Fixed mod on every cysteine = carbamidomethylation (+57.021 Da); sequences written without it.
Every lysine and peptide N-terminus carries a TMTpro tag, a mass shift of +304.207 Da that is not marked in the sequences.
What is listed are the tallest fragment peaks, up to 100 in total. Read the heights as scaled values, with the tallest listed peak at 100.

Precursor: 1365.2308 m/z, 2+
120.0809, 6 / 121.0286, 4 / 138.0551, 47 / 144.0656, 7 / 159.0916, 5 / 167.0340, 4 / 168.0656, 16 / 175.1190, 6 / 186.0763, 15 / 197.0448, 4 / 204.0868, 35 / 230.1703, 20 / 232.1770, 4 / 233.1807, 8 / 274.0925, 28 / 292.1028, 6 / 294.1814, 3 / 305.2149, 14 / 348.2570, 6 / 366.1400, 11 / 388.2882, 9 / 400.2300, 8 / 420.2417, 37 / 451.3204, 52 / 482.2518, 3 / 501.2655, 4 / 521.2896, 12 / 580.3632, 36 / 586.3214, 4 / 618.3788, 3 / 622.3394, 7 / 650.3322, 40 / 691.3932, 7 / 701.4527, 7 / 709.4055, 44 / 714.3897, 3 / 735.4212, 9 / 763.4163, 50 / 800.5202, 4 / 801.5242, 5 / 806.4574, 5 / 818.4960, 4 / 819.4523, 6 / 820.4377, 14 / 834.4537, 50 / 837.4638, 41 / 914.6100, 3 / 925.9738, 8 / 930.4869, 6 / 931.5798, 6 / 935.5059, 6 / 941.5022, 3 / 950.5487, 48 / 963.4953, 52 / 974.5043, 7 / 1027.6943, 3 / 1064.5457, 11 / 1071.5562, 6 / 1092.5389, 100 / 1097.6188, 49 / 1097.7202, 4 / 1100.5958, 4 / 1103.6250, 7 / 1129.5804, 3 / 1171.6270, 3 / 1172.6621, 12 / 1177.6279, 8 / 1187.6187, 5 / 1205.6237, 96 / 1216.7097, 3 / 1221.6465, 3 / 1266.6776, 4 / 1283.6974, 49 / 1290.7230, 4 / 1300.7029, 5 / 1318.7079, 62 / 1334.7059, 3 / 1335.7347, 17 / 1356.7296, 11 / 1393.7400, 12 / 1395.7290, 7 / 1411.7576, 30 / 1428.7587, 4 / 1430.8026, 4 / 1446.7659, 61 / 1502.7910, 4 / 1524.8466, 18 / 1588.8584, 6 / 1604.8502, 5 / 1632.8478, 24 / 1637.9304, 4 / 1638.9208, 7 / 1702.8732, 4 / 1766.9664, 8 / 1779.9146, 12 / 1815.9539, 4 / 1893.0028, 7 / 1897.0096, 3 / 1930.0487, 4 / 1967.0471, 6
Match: DTELAEELLQWFLQEEK - firm
Mods: only the fixed ones; Theoretical neutral mass: 2728.4457 Da; Precursor mass error: +0.5 ppm; Explained intensity: 73%; Backbone bonds with an ion: 16 of 16; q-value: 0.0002; Protein: Clathrin heavy chain 1 (Cltc, P11442); Organism: Rattus norvegicus; Residues whose order the peaks leave open: none
Fragment annotation: 120.0809 [imm F]; 159.0916 [imm W]; 305.2149 [cleaved tag]; 420.2417 [b1]; 451.3204 [y1]; 521.2896 [b2]; 580.3632 [y2]; 622.3394 [a3]; 650.3322 [b3]; 691.3932 [y3-H2O]; 709.4055 [y3]; 735.4212 [a4]; 763.4163 [b4]; 806.4574 [a5]; 819.4523 [y4-H2O]; 820.4377 [y4-NH3]; 834.4537 [b5]; 837.4638 [y4]; 935.5059 [a6]; 950.5487 [y5]; 963.4953 [b6]; 1064.5457 [a7]; 1092.5389 [b7]; 1097.6188 [y6]; 1177.6279 [a8]; 1187.6187 [b8-H2O]; 1205.6237 [b8]; 1266.6776 [y7-NH3]; 1283.6974 [y7]; 1300.7029 [b9-H2O]; 1318.7079 [b9]; 1356.7296 [prec-NH3^2]; 1393.7400 [y8-H2O]; 1411.7576 [y8]; 1428.7587 [b10-H2O]; 1446.7659 [b10]; 1524.8466 [y9]; 1604.8502 [a11]; 1632.8478 [b11]; 1637.9304 [y10]; 1638.9208 [y10 M+1]; 1766.9664 [y11]; 1779.9146 [b12]; 1893.0028 [b13]; 1967.0471 [y13]

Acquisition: The sample was obtained from Rattus norvegicus. Recorded for this sample: material: hippocampus; time: young adult (8 weeks old at start); tmt mix: ethanol gavage and water gavage rats; fraction: 3. The digest was prepared with trypsin. Which instrument? Q Exactive HF.